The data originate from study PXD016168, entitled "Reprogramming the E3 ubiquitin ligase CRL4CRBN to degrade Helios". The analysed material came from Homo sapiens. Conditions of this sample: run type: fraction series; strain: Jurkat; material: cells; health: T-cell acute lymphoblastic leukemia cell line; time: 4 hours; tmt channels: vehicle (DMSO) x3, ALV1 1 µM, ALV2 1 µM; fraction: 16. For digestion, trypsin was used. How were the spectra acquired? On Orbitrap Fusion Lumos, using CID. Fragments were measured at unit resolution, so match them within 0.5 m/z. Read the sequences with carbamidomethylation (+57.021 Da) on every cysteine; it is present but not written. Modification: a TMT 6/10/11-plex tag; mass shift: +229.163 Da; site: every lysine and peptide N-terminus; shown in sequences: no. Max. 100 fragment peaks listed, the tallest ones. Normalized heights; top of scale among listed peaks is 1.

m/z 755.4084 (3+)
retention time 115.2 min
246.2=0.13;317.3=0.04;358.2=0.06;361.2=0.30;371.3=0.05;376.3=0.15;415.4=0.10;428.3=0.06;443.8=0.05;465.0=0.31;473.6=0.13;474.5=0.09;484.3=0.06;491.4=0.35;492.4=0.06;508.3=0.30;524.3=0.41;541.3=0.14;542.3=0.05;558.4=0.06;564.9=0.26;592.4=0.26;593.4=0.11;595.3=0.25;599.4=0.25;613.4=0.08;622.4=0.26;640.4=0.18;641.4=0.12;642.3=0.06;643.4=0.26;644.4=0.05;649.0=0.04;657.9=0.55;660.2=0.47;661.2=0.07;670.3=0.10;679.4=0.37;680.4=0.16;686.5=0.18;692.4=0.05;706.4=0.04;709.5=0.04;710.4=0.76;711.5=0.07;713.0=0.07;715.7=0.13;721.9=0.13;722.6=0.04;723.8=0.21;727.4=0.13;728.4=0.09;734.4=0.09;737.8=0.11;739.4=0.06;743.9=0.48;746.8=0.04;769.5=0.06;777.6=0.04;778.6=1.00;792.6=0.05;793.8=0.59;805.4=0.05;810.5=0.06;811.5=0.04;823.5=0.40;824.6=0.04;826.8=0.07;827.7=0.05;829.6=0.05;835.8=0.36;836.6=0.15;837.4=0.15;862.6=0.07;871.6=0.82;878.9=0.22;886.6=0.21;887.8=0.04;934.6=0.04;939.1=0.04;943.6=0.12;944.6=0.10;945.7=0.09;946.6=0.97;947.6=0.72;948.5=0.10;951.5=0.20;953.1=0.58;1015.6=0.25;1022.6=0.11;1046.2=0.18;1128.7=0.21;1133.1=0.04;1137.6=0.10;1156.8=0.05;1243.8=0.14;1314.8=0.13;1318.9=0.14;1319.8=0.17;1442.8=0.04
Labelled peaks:
* 376.3 = y1+
* 491.4 = y2+
* 246.2 = y2++
* 592.4 = y3+
* 679.4 = y4+
* 778.6 = y5+
* 1318.9 = y10+
* 660.2 = y10++
* 709.5 = y11++
* 317.3 = b1+
* 599.4 = b4+
* 946.6 = b7+
* 1156.8 = b9+
* 715.7 = b11++
* 743.9 = b12++
* 793.8 = b13++
* 358.2 = y1-H2O+
* 706.4 = b11-H2O++
* 492.4 = y2+ isotope
* 593.4 = y3+ isotope
* 680.4 = y4+ isotope
* 947.6 = b7+ isotope
Sequence: SPGQM(+15.99)TVPLCIGVSTDK, probability 0.99
Calculated mass: 2263.1958 Da | Precursor mass error: +3.3 ppm | Bond coverage: 11 of 16 | Source protein: Holliday junction recognition protein (HJURP, Q8NCD3) | Location: 595-611 | Taxon: Homo sapiens | Precursor neutral mass: 2263.203 Da | Order not shown by the fragments: P2-Q4, M5-T6, P8-L9, C10-I11